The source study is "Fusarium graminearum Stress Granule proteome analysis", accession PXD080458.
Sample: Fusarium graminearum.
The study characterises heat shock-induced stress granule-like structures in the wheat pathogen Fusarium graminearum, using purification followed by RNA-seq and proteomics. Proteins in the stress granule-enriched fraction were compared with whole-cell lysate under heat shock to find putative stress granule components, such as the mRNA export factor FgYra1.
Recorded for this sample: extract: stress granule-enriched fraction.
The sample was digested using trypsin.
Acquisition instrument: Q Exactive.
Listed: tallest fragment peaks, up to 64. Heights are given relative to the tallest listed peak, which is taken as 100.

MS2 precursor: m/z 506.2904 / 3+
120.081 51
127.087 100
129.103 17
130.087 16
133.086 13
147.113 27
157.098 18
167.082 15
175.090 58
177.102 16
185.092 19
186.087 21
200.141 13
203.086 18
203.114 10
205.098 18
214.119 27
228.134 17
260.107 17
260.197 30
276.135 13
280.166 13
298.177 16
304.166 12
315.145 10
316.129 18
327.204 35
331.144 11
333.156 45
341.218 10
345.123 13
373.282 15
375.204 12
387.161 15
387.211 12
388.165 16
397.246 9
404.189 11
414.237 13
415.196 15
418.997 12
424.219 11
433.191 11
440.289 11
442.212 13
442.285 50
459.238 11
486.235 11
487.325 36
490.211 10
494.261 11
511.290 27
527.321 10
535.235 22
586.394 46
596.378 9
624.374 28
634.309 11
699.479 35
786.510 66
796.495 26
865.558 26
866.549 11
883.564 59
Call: AMQGFVPSLVNILK, 99%
Calculated mass: 1515.8483 Da
Mass error: +0.7 ppm
Explained intensity: 72%
Cleavages seen: 12 of 13
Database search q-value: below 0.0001
Protein: Importin N-terminal domain-containing protein (FUG_LOCUS511625, A0A2H3HRP9)
Neutral mass: 1515.849 Da
Identified fragments: 147.11 [y1], 260.20 [y2], 373.28 [y3], 487.33 [y4], 586.39 [y5], 699.48 [y6], 786.51 [y7], 883.56 [y8], 442.29 [y8^2], 203.09 [b2], 331.14 [b3], 388.17 [b4], 535.24 [b5], 634.31 [b6], 129.10 [y1-H2O], 130.09 [y1-NH3], 865.56 [y8-H2O], 175.09 [a2], 157.10 [int PS-CO], 167.08 [int PS-H2O], 177.10 [int GF-CO], 185.09 [int PS], 186.09 [int QG], 200.14 [int NI-CO], 205.10 [int GF], 214.12 [int VN], 228.13 [int NI], 260.11 [int MQ], 280.17 [int PSL-H2O], 298.18 [int PSL], 304.17 [int GFV], 327.20 [int LVN], 333.16 [int QGF], 341.22 [int NIL], 397.25 [int VPSL], 414.24 [int SLVN], 440.29 [int LVNI], 511.29 [int PSLVN], 624.37 [int PSLVNI], 120.08 [imm(F)]